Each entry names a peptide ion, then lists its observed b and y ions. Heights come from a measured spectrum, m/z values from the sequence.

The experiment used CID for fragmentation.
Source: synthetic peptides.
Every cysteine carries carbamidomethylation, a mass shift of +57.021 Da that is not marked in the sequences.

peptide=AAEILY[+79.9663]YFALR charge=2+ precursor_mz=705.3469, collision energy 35
#1 272.124=1300 (b3)
#2 288.203=3000 (y2)
#3 359.240=800 (y3)
#4 385.208=2600 (b4)
#5 456.704=300 (y6^2+)
#6 498.292=4399 (b5)
#7 506.309=1600 (y4)
#8 513.246=600 (y7^2+)
#9 569.788=3300 (y8^2+)
#10 634.310=3000 (y9^2+)
#11 669.372=1600 (y5)
#12 741.322=300 (b6)
#13 904.385=1300 (b7)
#14 912.402=9999 (y6)
#15 1025.486=4899 (y7)
#16 1051.454=500 (b8)
#17 1122.491=5800 (b9)
#18 1138.570=1400 (y8)
#19 1235.575=4299 (b10)
#20 1267.612=300 (y9)

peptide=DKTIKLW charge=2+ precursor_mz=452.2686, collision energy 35
#1 205.097=3967 (y1)
#2 244.129=3015 (b2)
#3 318.181=1904 (y2)
#4 330.708=159 (y5^2+)
#5 345.177=1111 (b3)
#6 350.224=793 (b6^2+)
#7 394.755=8412 (y6^2+)
#8 446.276=1428 (y3)
#9 458.261=317 (b4)
#10 559.360=3174 (y4)
#11 586.356=952 (b5)
#12 660.408=9999 (y5)
#13 699.440=3015 (b6)

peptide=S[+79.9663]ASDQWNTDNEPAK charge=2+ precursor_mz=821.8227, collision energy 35
#1 239.043=200 (b2)
#2 315.203=4599 (y3)
#3 326.075=500 (b3)
#4 441.102=700 (b4)
#5 444.245=1300 (y4)
#6 537.746=200 (y9^2+)
#7 558.288=2600 (y5)
#8 569.160=1000 (b5)
#9 601.775=900 (y10^2+)
#10 659.289=1400 (y11^2+)
#11 673.315=3798 (y6)
#12 702.805=3899 (y12^2+)
#13 738.323=800 (y13^2+)
#14 755.240=9198 (b6)
#15 774.363=7499 (y7)
#16 869.283=900 (b7)
#17 888.406=9999 (y8)
#18 970.330=800 (b8)
#19 1074.485=7997 (y9)
#20 1085.357=800 (b9)
#21 1199.400=500 (b10)
#22 1202.544=2099 (y10)
#23 1317.571=1899 (y11)
#24 1328.443=2300 (b11)
#25 1496.533=500 (b13)

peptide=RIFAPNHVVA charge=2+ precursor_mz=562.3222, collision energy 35
#1 418.730=7201 (b7^2+)
#2 468.264=9999 (b8^2+)
#3 488.298=300 (b4)
#4 517.798=7499 (b9^2+)
#5 636.346=100 (y6)
#6 699.394=700 (b6)
#7 836.453=600 (b7)
#8 935.521=100 (b8)

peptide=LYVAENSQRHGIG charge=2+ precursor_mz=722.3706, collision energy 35
#1 277.155=1300 (b2)
#2 334.185=200 (y6^2+)
#3 376.223=600 (b3)
#4 383.204=1100 (y4)
#5 434.723=300 (y8^2+)
#6 447.260=400 (b4)
#7 499.244=300 (y9^2+)
#8 531.272=400 (b9^2+)
#9 534.763=1600 (y10^2+)
#10 539.305=1300 (y5)
#11 576.303=1100 (b5)
#12 584.297=3200 (y11^2+)
#13 599.802=2199 (b10^2+)
#14 628.313=6601 (b11^2+)
#15 665.829=1400 (y12^2+)
#16 667.363=900 (y6)
#17 684.855=9999 (b12^2+)
#18 690.346=900 (b6)
#19 754.395=1400 (y7)
#20 777.378=200 (b7)
#21 868.438=2800 (y8)
#22 905.436=200 (b8)
#23 997.481=1999 (y9)
#24 1061.537=1899 (b9)
#25 1068.518=2500 (y10)
#26 1167.587=800 (y11)
#27 1198.596=700 (b10)

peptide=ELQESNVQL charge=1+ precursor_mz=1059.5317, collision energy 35
#1 371.193=200 (b3)
#2 473.272=200 (y4)
#3 500.235=300 (b4)
#4 560.304=400 (y5)
#5 587.267=300 (b5)
#6 689.346=500 (y6)
#7 701.310=900 (b6)
#8 800.378=9999 (b7)
#9 817.405=1000 (y7)
#10 928.437=3501 (b8)

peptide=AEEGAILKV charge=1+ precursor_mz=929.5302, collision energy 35
#1 330.130=900 (b3)
#2 359.265=1500 (y3)
#3 387.151=400 (b4)
#4 458.188=2600 (b5)
#5 472.349=1300 (y4)
#6 543.386=3100 (y5)
#7 571.272=9999 (b6)
#8 600.408=2300 (y6)
#9 684.356=6899 (b7)
#10 729.451=5400 (y7)
#11 812.451=2199 (b8)